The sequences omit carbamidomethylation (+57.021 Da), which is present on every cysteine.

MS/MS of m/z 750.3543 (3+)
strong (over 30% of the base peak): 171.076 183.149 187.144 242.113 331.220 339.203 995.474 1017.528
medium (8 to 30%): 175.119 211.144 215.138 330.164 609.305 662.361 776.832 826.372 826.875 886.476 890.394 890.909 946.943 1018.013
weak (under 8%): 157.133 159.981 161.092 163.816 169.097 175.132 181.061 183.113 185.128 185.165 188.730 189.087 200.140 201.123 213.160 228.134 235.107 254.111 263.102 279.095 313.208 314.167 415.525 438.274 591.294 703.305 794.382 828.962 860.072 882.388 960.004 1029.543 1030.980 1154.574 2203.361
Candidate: STAPIQVFSTYSNEDYDRR
Confidence in the match: 0.99
Chemical formula: C97H145N27O35
Monoisotopic mass: 2248.0396 Da
Bond coverage: 10 of 18
From protein: Neurabin-2 (Ppp1r9b, Q6R891)
Taxon: Mus musculus
Neutral mass: 2248.041 Da
Specificity: one end was not made by the enzyme
Labelled peaks:
ion	m/z
y1	175.119
y2	331.220
y4	609.305
y11^2+	703.305
y12^2+	776.832
y13^2+	826.372
y14^2+	890.394
y15^2+	946.943
y16^2+	995.474
y17^2+	1030.980
b2	189.087
y2-H2O	313.208
y4-H2O	591.294
b2-H2O	171.076
b3-H2O	242.113
a2	161.092
internal PIQ	339.203
internal PIQV	438.274
y13^2+ iso1	826.875

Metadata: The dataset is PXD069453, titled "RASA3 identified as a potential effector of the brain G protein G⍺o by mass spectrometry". The sample was obtained from Mus musculus. Conditions of this sample: material: whole brain lysate immunoprecipitate; treatment: control IgG IP; extract: gel plug in-gel tryptic digest. The enzyme used for digestion was trypsin. These are HCD spectra acquired on Q Exactive Plus.